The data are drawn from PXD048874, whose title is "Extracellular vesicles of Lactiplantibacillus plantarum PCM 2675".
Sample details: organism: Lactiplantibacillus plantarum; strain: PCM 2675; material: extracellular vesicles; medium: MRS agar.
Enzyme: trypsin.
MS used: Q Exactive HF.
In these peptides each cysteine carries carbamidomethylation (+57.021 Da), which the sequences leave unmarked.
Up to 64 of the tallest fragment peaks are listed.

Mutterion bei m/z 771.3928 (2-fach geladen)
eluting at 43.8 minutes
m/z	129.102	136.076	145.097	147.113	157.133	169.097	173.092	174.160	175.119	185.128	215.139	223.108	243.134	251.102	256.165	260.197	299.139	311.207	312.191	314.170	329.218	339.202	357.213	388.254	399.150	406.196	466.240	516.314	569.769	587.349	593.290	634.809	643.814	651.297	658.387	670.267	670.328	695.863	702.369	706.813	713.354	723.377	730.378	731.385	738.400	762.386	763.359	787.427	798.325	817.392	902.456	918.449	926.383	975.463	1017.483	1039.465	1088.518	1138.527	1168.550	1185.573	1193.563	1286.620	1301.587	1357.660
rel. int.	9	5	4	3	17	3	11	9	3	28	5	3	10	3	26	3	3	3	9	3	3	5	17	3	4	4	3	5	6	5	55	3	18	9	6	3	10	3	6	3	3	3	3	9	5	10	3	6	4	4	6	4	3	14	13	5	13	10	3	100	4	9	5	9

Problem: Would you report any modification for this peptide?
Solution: None.

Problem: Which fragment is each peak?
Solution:
mz,ion
147.11,y1+
260.20,y2+
388.25,y3+
516.31,y4+
587.35,y5+
658.39,y6+
787.43,y7+
902.46,y8+
1017.48,y9+
1088.52,y10+
1185.57,y11+
593.29,y11++
1286.62,y12+
643.81,y12++
1357.66,y13+
185.13,b2+
256.17,b3+
357.21,b4+
129.10,y1-H2O+
1168.55,y11-NH3+
634.81,y12-H2O++
670.33,y13-H2O++
339.20,b4-H2O+
157.13,a2+
329.22,a4+
762.39,parent-H2O++
145.10,int(AT-CO)
169.10,int(PA)
173.09,int(AT)
399.15,int(PADD)

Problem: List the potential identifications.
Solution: ALATPADDEAAQQLK (prob. 0.99)
Probably co-isolated: LEYYGTDHVQYR/2 at m/z 772.36, with y1+ 175.12, b2+ 243.13, b3+ 406.20, y3+ 466.24, y5+ 702.37, y6+ 817.39, y8+ 975.46, y9+ 1138.53, y10+ 1301.59